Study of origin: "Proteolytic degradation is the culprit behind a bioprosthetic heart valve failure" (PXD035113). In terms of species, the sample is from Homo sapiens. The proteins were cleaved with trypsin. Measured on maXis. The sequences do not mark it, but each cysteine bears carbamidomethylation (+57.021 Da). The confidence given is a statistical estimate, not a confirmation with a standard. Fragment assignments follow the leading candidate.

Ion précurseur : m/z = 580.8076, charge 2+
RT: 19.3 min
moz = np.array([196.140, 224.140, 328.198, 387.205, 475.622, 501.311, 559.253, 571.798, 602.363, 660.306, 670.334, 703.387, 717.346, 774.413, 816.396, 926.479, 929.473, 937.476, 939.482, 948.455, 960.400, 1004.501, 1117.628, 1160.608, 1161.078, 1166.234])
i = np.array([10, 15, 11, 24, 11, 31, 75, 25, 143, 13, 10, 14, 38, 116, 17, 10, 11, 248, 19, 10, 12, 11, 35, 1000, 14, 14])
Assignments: none made
What it could be: none found